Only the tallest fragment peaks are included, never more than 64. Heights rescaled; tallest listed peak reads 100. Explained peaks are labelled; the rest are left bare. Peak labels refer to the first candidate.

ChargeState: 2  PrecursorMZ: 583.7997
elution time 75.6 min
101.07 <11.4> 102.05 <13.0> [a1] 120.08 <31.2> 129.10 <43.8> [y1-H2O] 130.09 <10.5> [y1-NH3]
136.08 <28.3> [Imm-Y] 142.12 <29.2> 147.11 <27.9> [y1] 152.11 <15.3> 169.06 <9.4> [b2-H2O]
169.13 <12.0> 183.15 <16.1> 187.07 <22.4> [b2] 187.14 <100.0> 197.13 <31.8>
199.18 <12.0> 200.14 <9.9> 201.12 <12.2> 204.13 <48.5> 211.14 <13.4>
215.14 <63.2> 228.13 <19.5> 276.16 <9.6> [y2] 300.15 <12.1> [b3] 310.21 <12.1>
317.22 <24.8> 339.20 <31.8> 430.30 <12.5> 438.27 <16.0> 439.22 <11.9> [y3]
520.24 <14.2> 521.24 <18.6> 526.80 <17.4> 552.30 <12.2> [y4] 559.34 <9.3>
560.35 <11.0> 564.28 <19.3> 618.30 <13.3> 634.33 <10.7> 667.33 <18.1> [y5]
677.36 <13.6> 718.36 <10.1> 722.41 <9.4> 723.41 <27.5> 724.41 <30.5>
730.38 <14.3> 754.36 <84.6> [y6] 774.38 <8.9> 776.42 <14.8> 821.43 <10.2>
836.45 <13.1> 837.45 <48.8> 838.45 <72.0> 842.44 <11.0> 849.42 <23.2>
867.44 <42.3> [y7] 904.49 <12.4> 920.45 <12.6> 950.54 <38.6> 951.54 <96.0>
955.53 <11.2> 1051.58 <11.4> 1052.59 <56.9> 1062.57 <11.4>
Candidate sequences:
1) EGLLSDLYEK 0.99
Mass error: -1.6 ppm; Matched intensity: 22%; Order taken from the database: E1-G2
Probably co-isolated: LTLNYEIIGK/2 at m/z 582.34, with y2 204.13, b2 215.14, y3 317.22, y4 430.30, y5 559.34, y6 722.41, y7 836.45

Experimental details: Protease: trypsin. Mass spectrometer Orbitrap Exploris 480, fragmentation HCD.